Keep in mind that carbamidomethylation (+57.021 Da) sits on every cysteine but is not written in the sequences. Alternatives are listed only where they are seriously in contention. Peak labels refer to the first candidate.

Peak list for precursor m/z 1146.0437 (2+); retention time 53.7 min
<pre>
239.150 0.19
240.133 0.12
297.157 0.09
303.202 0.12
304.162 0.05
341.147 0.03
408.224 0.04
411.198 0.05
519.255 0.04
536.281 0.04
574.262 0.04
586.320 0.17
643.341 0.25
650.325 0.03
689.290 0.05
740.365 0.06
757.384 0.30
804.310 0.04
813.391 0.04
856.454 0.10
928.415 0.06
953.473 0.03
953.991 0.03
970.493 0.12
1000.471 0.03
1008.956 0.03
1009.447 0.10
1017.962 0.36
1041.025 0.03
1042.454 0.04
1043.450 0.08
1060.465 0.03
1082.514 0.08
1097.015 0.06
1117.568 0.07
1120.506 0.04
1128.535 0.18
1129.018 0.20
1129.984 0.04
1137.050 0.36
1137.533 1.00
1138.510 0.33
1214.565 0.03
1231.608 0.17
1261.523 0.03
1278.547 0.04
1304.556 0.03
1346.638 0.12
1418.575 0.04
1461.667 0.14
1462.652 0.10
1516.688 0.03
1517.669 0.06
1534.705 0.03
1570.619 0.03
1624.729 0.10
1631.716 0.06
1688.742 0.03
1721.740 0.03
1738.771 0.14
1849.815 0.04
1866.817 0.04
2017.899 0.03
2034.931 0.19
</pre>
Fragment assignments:
ion	m/z
parent-NH3++	1137.533
parent-H2O++	1137.050
y19++	1017.962
y8	757.384
y7	643.341
y19	2034.931
b2-H2O	239.150
y12	1231.608
y6	586.320
y16	1738.771
y14	1461.667
y3	303.202
b2-NH3	240.133
y10	970.493
y13	1346.638
y15	1624.729
y9	856.454
y19-NH3++	1009.447
int. PAQ	297.157
b9-NH3	1043.450
y11	1117.568
b13-NH3	1517.669
b14-NH3	1631.716
b8-NH3	928.415
y8-NH3	740.365
int. PAQNYD	689.290
int. PAQN	411.198
b7-NH3	813.391
y17	1866.817
b4-NH3	408.224
y17-NH3	1849.815
b9-H2O	1042.454
int. PAQNY	574.262
b5-NH3	536.281
b15-NH3	1688.742
y19-NH3	2017.899
y10-NH3	953.473
b13	1534.705
b13-H2O	1516.688
b6-NH3	650.325
int. GPGE	341.147
y19-H2O++	1008.956
y12-NH3	1214.565
y16-NH3	1721.740
b9	1060.465
b11-NH3	1304.556
Candidate: QKPAQNYDDNFNVNGPGEGVK
Match confidence: confident
Calculated mass: 2290.0614 Da | Mass error: +5.0 ppm | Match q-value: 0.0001 | From protein: DnaJ homolog subfamily C member 21 (DNAJC21, Q5F1R6) | Species: Homo sapiens | Order not fixed by the main ion series: Q1-K2, P3-A4, P16-E18, G19-K21

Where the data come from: The sample was obtained from Homo sapiens. Sample conditions: material: cells; extract: anti-Flag immunoprecipitation. For digestion, trypsin was used. MS instrument: Q Exactive HF | fragmentation: HCD.